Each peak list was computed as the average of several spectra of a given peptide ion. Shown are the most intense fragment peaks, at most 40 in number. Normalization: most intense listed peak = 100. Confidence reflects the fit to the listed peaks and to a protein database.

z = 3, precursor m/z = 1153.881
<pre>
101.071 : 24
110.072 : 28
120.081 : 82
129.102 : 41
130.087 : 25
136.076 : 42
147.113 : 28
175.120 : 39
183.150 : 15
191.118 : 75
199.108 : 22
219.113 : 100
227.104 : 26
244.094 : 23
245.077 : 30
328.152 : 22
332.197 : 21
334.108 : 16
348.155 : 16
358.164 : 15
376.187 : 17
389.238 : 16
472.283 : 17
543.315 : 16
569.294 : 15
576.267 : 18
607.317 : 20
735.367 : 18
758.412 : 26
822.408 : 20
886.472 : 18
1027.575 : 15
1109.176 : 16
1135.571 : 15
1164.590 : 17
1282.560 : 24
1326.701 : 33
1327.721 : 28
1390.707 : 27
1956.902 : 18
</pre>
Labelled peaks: y1 +K (147.11), y3 +LE (389.24), y5 +AM(+15.99) (607.32), y6 +Q (735.37), y7 +S (822.41), y10 +TLQ (1164.59), y12 +PE (1390.71), b2 +AF (219.11), b3 +L (332.20), b5 +DE (576.27), b17 (1956.90), y1-H2O (129.10), y1-NH3 (130.09), y4-CH4SO (472.28), y5-CH4SO (543.32), y7-CH4SO (758.41), y8-CH4SO (886.47), y12-CH4SO (1326.70), a2 (191.12), internal-PE-CO (199.11), internal-PE (227.10), internal-DE (245.08), internal-PET (328.15), internal-SMD (334.11), internal-LDE (358.16), internal-FLD (376.19), internal-PETLQ (569.29), Q immonium (101.07), F immonium (120.08), y12-CH4SO 13C (1327.72)
Best candidate: AFLDEVDQLSQQNISMDLPETLQSQAM(+15.99)LEK + a sodium ion in place of a proton (+21.982 Da) (site open) 90%
Source protein: Protein HemX (hemX, P09127)
Position in protein: 326-355

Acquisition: Source species: Escherichia coli. Fragmentation technique: HCD.